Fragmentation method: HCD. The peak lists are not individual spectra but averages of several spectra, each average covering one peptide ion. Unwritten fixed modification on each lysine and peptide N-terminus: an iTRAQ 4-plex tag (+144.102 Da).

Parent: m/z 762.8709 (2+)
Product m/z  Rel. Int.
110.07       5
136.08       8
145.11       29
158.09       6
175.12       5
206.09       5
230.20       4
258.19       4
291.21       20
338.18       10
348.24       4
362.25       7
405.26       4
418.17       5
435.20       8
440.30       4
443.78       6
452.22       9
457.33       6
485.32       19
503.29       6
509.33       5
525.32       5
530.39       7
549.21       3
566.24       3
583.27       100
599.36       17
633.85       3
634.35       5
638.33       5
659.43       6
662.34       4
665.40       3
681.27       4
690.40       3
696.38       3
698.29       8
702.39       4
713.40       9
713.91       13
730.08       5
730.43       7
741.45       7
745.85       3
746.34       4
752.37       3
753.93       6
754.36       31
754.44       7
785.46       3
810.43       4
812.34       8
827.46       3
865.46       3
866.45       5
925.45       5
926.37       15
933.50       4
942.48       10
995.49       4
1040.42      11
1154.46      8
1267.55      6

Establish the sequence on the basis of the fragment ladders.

The neutral mass is 1523.727 Da for the 2+ precursor at m/z 762.8709.

Stepping through the y ions from the C-terminus, beginning from water plus a proton (19.018):
y1 175.12: +156.10 = R
y2 338.18: +163.06 = Y
y3 452.22: +114.04 = N
y4 583.27: +131.05 = M
y5 698.29: +115.02 = D
y6 812.34: +114.05 = N
y7 926.37: +114.03 = N
y8 1040.42: +114.05 = N
y9 1154.46: +114.04 = N
y10 1267.55: +113.09 = L/I
How far from the last y ion to MH+? 257.18 = L/I with the terminal +144.10

Start at 1.007 (a proton) and follow the b series from the N-terminus:
b1 258.19: +257.18 = L/I with the terminal +144.10
b3 485.32: +227.13 = perhaps A + R, or L/I + N, or Q + V (order unknown)
b4 599.36: +114.04 = N
b5 713.40: +114.04 = N
b6 827.46: +114.06 = N
b7 942.48: +115.02 = D

The spectrum is assigned to ILNNNNDMNYR, calculated mass 1523.727 Da. Note that the steps do not separate L from I.

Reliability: high
Annotation: 136.08 Imm-Y | 145.11 cleaved tag | 158.09 y1-17 | 175.12 y1 | 230.20 a1 | 258.19 b1 | 338.18 y2 | 435.20 y3-17 | 452.22 y3 | 457.33 a3 | 485.32 b3 | 566.24 y4-17 | 583.27 y4 | 599.36 b4 | 681.27 y5-17 | 696.38 b5-17 | 698.29 y5 | 713.40 b5 | 754.36 prec-17^2 | 810.43 b6-17 | 812.34 y6 | 827.46 b6 | 925.45 b7-17 | 926.37 y7 | 942.48 b7 | 1040.42 y8 | 1154.46 y9 | 1267.55 y10